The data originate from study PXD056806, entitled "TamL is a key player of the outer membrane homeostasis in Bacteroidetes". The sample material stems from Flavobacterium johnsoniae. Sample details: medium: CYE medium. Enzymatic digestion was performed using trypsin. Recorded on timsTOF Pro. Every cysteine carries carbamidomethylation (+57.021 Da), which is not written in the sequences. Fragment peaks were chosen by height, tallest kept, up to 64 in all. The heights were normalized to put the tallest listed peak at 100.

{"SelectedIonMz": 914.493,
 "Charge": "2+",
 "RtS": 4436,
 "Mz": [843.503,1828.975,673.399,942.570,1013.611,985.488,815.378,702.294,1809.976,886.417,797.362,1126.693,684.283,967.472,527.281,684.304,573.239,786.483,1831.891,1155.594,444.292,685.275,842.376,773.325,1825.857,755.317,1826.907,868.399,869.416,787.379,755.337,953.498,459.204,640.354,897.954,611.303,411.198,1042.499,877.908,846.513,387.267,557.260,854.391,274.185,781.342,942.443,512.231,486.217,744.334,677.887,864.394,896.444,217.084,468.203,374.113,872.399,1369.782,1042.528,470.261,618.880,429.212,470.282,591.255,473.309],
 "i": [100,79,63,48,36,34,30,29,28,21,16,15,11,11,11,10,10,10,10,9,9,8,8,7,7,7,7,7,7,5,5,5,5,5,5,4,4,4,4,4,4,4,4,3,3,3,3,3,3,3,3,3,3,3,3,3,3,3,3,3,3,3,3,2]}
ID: LSEEDQLAVGITQGLVR
ID confidence: high, 99%
Could also be: none
Modifications: none | Theoretical neutral mass: 1826.9738 Da | Intensity explained: 64% | Cleavages seen: 10 of 16 | Source protein: O-succinylhomoserine sulfhydrylase (metZ, A5FJU8) | Residues: 354-370 | Observed mass: 1826.971 Da | Residues the ladder does not order: L1-E4, D5-Q6, T12-Q13, V16-R17
Peak labels: 217.084: SE internal, 274.185: y2, 387.267: y3, 444.292: y4, 459.204: b4, 486.217: EDQL internal, 618.880: y12-H2O(2+), 673.399: y6, 684.283: b6-H2O, 685.275: b6-NH3, 702.294: b6, 786.483: y7, 787.379: a7, 797.362: b7-H2O, 815.378: b7, 843.503: y8, 868.399: b8-H2O, 886.417: b8, 942.570: y9, 967.472: b9-H2O, 985.488: b9, 1013.611: y10, 1042.499: b10, 1126.693: y11, 1155.594: b11, 1369.782: y13